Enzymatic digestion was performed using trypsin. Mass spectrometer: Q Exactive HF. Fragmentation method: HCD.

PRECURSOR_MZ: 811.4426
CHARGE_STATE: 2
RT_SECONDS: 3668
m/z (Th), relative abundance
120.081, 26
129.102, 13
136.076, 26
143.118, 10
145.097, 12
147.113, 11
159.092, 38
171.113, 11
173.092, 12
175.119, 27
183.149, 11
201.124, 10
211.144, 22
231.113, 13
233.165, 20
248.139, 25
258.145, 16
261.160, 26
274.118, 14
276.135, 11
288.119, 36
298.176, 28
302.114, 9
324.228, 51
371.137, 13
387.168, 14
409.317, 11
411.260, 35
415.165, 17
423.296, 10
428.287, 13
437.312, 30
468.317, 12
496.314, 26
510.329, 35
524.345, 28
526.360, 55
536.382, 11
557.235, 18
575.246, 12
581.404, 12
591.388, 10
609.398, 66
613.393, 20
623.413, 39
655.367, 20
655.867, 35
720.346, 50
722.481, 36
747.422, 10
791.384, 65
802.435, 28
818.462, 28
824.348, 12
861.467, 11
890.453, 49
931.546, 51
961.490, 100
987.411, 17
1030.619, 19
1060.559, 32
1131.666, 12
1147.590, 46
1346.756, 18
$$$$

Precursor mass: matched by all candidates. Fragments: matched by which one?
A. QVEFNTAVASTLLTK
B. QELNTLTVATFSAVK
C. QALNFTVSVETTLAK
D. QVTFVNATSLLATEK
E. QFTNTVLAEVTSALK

Answer: E
b and y ions matched in the spectrum: 2 for A, 2 for B, 3 for C, 3 for D and 8 for E.

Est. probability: 99%
Peak assignments: 147.113: y1, 747.422: y7, 818.462: y8, 931.546: y9, 1030.619: y10, 1131.666: y11, 1346.756: y13, 276.135: b2, 129.102: y1-H2O, 575.246: b5-NH3, 248.139: a2, 802.435: prec-H2O 2+, 120.081: immonium F